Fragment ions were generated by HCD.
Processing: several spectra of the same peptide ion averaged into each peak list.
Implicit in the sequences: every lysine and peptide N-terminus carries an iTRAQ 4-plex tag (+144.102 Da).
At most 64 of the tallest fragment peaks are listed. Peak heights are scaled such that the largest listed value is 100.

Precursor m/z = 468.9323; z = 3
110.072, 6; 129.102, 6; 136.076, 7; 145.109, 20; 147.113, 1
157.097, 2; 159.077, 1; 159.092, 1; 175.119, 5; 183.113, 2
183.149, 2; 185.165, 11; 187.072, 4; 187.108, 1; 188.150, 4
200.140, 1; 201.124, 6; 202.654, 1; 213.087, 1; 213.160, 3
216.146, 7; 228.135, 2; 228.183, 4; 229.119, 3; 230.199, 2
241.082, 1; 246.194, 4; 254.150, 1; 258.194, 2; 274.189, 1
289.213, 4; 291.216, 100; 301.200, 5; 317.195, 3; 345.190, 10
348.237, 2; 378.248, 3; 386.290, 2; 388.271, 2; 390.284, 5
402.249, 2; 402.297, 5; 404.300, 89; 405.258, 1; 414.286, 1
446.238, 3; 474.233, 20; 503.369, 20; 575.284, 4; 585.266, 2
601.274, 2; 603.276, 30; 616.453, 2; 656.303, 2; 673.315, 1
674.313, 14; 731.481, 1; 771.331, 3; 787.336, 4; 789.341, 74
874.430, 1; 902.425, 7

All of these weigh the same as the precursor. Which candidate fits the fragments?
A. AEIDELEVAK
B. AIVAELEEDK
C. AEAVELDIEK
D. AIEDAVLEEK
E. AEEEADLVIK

The answer is E. How many b and y ions match? 3 for A, 2 for B, 3 for C, 2 for D and 13 for E.

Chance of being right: 0.99
Ion assignments: 145.109 is intact tag | 159.077 is int(AD-CO) | 185.165 is int(LV-CO) | 187.072 is int(AD) | 188.150 is a1 | 201.124 is int(DL-CO) | 202.654 is y2(2+) | 213.160 is int(LV) | 216.146 is b1 | 229.119 is int(DL) | 274.189 is y1-NH3 | 291.216 is y1 | 317.195 is a2 | 345.190 is b2 | 386.290 is y2-H2O | 404.300 is y2 | 446.238 is a3 | 474.233 is b3 | 503.369 is y3 | 575.284 is a4 | 585.266 is b4-H2O | 603.276 is b4 | 616.453 is y4 | 656.303 is b5-H2O | 674.313 is b5 | 731.481 is y5 | 771.331 is b6-H2O | 789.341 is b6 | 874.430 is a7 | 902.425 is b7